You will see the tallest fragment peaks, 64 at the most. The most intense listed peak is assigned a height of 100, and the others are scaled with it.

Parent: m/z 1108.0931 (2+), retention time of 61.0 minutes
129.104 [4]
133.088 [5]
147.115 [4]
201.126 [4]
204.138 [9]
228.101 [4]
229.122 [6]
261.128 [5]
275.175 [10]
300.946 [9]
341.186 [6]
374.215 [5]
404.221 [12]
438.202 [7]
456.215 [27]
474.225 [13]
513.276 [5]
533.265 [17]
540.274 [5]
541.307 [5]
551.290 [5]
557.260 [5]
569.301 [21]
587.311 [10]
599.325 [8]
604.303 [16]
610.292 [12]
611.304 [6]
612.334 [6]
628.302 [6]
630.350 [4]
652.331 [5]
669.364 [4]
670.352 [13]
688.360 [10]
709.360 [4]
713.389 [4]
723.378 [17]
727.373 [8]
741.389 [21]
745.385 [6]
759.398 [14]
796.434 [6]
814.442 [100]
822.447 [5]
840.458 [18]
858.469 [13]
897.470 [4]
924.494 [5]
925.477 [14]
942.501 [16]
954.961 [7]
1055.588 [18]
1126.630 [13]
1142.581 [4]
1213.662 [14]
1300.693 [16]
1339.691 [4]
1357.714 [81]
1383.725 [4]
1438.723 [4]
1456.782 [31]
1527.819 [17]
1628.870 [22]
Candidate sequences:
* DLSGTITAVGSSALQPLAEEAGK (99%)
Mods: none
Precursor error: +15.2 ppm
Matched intensity: 78%
Backbone bonds with an ion: 18 of 22
Protein match: Phosphate-binding protein (pstS, A0A1D2LUP7)
Location: 36-58
Species: Brochothrix thermosphacta
Precursor neutral mass: 2214.172 Da
Stretches of unproven order: D1-L2, S3-T5, P16-L17
Assignments:
y1-H2O 129.104
y1 147.115
a2 201.126
y2 204.138
b2 229.122
y3 275.175
y4 404.221
b5-H2O 456.215
b5 474.225
y5 533.265
internal PLAEE 540.274
b6-H2O 569.301
b6 587.311
y6 604.303
b7-H2O 670.352
b7 688.360
b8-H2O 741.389
b8 759.398
y8-H2O 796.434
y8 814.442
b9-H2O 840.458
b9 858.469
y9-H2O 924.494
y9-NH3 925.477
y9 942.501
y10 1055.588
y11 1126.630
b13-H2O 1142.581
y12 1213.662
y13 1300.693
y14-H2O 1339.691
y14 1357.714
b15-H2O 1383.725
y15 1456.782
y16 1527.819
y17 1628.870

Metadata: Recorded for this sample: material: bacterial cells; medium: meat simulation medium; time: exponential growth phase. The digest was prepared with trypsin. Spectra were recorded on Q Exactive HF-X using HCD fragmentation.